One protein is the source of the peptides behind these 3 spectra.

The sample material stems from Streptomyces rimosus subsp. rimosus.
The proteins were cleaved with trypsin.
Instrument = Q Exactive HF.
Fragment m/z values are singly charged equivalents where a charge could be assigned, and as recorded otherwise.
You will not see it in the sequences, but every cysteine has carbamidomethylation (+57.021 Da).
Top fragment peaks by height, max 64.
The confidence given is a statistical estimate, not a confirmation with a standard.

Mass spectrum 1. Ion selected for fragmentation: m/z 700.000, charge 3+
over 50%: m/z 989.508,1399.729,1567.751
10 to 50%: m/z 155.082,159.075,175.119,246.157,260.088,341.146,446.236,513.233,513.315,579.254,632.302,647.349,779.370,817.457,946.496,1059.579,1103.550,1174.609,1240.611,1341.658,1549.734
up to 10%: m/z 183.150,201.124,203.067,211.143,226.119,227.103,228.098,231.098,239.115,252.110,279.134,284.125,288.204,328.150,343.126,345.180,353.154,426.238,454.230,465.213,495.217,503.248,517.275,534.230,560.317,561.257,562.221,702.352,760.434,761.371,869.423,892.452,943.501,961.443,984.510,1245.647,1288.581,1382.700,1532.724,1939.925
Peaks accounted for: 175.119 [y1 +R] | 246.157 [y2 +A] | 446.236 [y4 +AE] | 632.302 [y6 +AD] | 779.370 [y7 +F] | 892.452 [y8 +L] | 989.508 [y9 +P] | 1103.550 [y10 +N] | 1240.611 [y11 +H] | 1341.658 [y12 +T] | 1567.751 [y14 +PE] | 1939.925 [y18] | 159.075 [b2 +GT] | 1549.734 [y14-H2O] | 228.098 [b3-H2O] | 343.126 [b4-H2O] | 513.233 [b6-H2O] | 183.150 [int LP-CO] | 203.067 [int SD] | 211.143 [int LP] | 227.103 [int PE] | 231.098 [int ET] | 239.115 [int TH] | 252.110 [int HN] | 260.088 [int SDG] | 328.150 [int PET] | 465.213 [int PETH] | 579.254 [int PETHN]
ID: GTSDGLPETHNPLFADAEAR
Est. probability: 99%

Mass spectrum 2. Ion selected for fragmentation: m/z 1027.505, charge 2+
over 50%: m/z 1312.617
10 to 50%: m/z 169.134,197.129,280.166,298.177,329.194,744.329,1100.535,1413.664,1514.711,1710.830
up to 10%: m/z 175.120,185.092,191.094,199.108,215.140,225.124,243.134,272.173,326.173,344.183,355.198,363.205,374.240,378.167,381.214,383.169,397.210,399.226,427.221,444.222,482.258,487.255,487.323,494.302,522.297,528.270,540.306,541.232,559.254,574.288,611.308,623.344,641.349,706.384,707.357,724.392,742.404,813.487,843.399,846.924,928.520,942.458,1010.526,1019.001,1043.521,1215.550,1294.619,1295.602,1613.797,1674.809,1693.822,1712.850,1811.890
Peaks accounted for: 175.120 [y1 +R] | 272.173 [y2 +P] | 329.194 [y3 +G] | 444.222 [y4 +D] | 559.254 [y5 +D] | 744.329 [y7 +GQ] | 843.399 [y8 +V] | 942.458 [y9 +V] | 1043.521 [y10 +T] | 1100.535 [y11 +G] | 1312.617 [y13 +PD] | 1413.664 [y14 +T] | 1514.711 [y15 +T] | 1613.797 [y16 +V] | 1710.830 [y17 +P] | 1811.890 [y18 +T] | 243.134 [b2 +EI] | 344.183 [b3 +T] | 540.306 [b5 +PV] | 641.349 [b6 +T] | 742.404 [b7 +T] | 541.232 [y5-H2O] | 1294.619 [y13-H2O] | 1295.602 [y13-NH3] | 1693.822 [y17-NH3] | 846.924 [y17-H2O 2+] | 225.124 [b2-H2O] | 326.173 [b3-H2O] | 522.297 [b5-H2O] | 623.344 [b6-H2O] | 724.392 [b7-H2O] | 215.140 [a2] | 1019.001 [p-NH3 2+] | 169.134 [int PV-CO] | 197.129 [int PV] | 199.108 [int TP] | 280.166 [int TPV-H2O] | 298.177 [int TPV] | 399.226 [int TPVT] | 611.308 [int PVTTPD]
ID: EITPVTTPDGTVVGQDDGPR
Est. probability: 99%

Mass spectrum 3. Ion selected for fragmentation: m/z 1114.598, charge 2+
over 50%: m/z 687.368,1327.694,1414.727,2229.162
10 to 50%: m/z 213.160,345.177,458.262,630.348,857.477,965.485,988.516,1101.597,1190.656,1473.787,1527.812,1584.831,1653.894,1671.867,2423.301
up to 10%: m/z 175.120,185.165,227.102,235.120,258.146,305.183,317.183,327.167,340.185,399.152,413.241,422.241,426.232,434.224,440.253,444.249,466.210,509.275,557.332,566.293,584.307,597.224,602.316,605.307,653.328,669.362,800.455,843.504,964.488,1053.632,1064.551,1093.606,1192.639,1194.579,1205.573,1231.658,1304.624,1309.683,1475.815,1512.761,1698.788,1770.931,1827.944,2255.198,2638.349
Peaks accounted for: 305.183 [y3 +ASK] | 434.224 [y4 +E] | 630.348 [y6 +PV] | 687.368 [y7 +G] | 800.455 [y8 +L] | 857.477 [y9 +G] | 988.516 [y10 +M] | 1101.597 [y11 +I] | 1327.694 [y13 +PE] | 1414.727 [y14 +S] | 1527.812 [y15 +L] | 1584.831 [y16 +G] | 1671.867 [y17 +S] | 1770.931 [y18 +V] | 1827.944 [y19 +G] | 213.160 [b2 +IV] | 458.262 [b5 +STG] | 557.332 [b6 +V] | 669.362 [y7-H2O] | 1309.683 [y13-H2O] | 440.253 [b5-H2O] | 185.165 [a2] | 227.102 [int PE] | 258.146 [int TGV] | 340.185 [int PEI] | 345.177 [int VSTG]
ID: IVSTGVSGLSPEIMGLGPVEASK
Est. probability: 99%

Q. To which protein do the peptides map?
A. 3-ketoacyl-CoA thiolase (fadA2, A0ABY3Z6I8).

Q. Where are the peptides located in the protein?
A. GTSDGLPETHNPLFADAEAR (126-145), EITPVTTPDGTVVGQDDGPR (214-233), IVSTGVSGLSPEIMGLGPVEASK (288-310).

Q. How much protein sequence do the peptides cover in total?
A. The peptides cover 63 of the 406 residues, i.e. 16%.